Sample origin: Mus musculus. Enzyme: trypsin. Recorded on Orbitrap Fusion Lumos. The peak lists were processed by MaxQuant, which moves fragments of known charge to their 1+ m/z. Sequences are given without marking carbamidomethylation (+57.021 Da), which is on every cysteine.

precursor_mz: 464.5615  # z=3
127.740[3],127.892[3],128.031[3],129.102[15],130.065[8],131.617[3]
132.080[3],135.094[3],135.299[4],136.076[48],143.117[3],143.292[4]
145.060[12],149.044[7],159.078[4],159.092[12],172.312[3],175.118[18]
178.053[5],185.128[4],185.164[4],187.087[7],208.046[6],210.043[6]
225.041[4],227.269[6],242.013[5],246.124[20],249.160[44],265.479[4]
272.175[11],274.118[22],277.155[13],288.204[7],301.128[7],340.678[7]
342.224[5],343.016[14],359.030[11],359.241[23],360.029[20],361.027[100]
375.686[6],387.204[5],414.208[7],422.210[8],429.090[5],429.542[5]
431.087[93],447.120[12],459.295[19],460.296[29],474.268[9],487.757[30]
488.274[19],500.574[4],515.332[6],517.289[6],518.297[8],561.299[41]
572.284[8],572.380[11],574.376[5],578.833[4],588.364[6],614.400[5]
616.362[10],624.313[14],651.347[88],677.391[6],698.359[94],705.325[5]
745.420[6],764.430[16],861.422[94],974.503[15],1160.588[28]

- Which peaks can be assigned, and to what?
  Y immonium: 136.076
b2+: 145.060
W immonium: 159.092
y1+: 175.118
y2+: 288.204
y6-H2O++: 340.678
y3+: 359.241
int SWL: 387.204
y7-H2O++: 422.210
y4+: 474.268
y8++: 487.757
y5+: 561.299
y9-NH3++: 572.284
y10++: 624.313
y6+: 698.359
y7+: 861.422
y8+: 974.503
y9+: 1160.588

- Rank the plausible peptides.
  GSSWLYHSDAIR
Posterior probability: 0.99

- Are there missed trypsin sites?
  There are none.